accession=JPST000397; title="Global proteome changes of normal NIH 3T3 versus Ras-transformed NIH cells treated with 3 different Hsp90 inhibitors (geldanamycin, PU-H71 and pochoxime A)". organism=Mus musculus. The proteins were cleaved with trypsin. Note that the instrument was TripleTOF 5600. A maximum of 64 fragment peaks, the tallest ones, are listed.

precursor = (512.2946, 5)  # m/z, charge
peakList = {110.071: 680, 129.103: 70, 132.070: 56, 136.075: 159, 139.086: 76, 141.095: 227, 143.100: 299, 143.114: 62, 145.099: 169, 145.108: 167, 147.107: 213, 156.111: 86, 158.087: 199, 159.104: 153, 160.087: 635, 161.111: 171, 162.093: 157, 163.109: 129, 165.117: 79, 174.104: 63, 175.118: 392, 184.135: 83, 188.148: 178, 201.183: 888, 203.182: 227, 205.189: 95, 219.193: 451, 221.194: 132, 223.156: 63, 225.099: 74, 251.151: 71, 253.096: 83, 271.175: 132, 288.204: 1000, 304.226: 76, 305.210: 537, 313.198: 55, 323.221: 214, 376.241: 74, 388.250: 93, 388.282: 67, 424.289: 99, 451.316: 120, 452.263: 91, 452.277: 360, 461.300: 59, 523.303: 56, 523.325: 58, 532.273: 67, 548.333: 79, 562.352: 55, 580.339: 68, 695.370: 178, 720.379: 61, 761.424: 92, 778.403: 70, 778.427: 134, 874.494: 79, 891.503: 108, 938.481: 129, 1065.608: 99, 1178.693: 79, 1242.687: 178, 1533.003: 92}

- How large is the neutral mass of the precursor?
  2556.437 Da. Working: subtract the proton mass 1.00728 from the m/z, then multiply by 5.

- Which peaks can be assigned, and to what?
  175.118	y1 +R
288.204	y2 +L
532.273	y4 +ED
1065.608	y6 +TK[iTRAQ8plex]
1178.693	y7 +L
452.277	b1 +[iTRAQ8plex]-F
523.325	b2 +A
580.339	b3 +G
695.370	b4 +D
1242.687	b6 +K[iTRAQ8plex]D
271.175	y2-17
424.289	a1
720.379	internal GDK[iTRAQ8plex]D
778.427	internal TK[iTRAQ8plex]ED
110.071	imm H
305.210	whole tag

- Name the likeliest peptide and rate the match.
  [iTRAQ8plex]-FAGDK[iTRAQ8plex]DHLTK[iTRAQ8plex]EDLR
Reliability: 0.99
Competing matches: none found